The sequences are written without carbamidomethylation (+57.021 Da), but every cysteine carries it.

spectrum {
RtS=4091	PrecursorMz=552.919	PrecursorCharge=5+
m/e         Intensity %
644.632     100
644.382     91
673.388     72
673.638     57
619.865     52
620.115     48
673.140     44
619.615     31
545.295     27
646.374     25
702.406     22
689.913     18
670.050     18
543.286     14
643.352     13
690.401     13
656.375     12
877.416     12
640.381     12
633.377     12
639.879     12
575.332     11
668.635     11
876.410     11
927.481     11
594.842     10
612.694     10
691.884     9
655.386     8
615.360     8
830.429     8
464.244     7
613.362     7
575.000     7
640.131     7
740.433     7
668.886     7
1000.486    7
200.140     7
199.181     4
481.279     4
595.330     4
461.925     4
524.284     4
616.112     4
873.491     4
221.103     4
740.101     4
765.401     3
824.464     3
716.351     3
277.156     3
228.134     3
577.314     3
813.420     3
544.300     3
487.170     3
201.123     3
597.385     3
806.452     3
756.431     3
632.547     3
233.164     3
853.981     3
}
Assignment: ADVTRLPATIARIPPVAVRLQMSER
Est. probability: 90%
Chemical formula: C120H210N38O34S
Monoisotopic mass: 2759.5592 Da
Intensity explained: 23%
Bond coverage: 10 of 24
Protein match: Chromodomain-helicase-DNA-binding protein 4 (CHD4, Q14839)
Species: Homo sapiens
Fragment assignments:
545.295 y9^2
643.352 y11^2
691.884 y12^2
575.000 y15^3
612.694 y16^3
646.374 y17^3
670.050 y18^3
702.406 y19^3
740.101 y20^3
543.286 b5
656.375 b6
824.464 b8
633.377 b12^2
689.913 b13^2
806.452 b8-H2O
575.332 y15^3 M+1
740.433 y20^3 M+1

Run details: The specimen is from Homo sapiens. The sample: strain: U2OS; treatment: untreated; time: 0 h; extract: His10-SUMO-2 conjugate purification (denaturing). The digesting enzyme was trypsin. How were the ions fragmented? By HCD.